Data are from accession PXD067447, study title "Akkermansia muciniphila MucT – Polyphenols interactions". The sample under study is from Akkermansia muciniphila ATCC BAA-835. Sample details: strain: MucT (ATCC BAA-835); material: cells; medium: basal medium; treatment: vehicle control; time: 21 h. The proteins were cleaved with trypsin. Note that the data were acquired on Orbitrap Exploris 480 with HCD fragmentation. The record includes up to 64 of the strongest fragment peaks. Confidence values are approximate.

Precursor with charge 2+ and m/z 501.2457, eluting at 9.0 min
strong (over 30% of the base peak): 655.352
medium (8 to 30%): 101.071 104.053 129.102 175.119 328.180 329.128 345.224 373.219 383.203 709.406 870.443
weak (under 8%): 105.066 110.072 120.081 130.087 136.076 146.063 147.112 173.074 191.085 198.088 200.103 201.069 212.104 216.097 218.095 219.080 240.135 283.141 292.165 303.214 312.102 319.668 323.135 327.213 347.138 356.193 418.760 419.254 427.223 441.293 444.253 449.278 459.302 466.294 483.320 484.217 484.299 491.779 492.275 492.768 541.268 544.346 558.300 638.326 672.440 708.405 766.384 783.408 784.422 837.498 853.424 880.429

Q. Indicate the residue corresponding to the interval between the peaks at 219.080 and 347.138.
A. Peak-to-peak difference 128.058; matches glutamine (Q), residue mass 128.059.

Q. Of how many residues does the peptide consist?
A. It has 9 residues.

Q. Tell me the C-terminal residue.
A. That is arginine (R).

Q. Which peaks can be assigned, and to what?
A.
y1 +R	175.119
y3 +PT	373.219
y4 +A	444.253
y5 +N	558.300
y6 +P	655.352
y6(2+)	328.180
y7 +Q	783.408
y8 +S	870.443
b2 +MS	219.080
b3 +Q	347.138
y3-17	356.193
y5-17	541.268
y6-17	638.326
y6-17(2+)	319.668
y7-17	766.384
y7-18(2+)	383.203
y8-17	853.424
b2-18	201.069
b3-18	329.128
a2	191.085
SQ-18 internal	198.088
PN internal	212.104
SQ internal	216.097
PNA internal	283.141
Imm-Q	101.071
Imm-M	104.053

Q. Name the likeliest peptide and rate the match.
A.
1. MSQPNAPTR | 0.99

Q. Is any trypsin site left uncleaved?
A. Missed cleavages: none.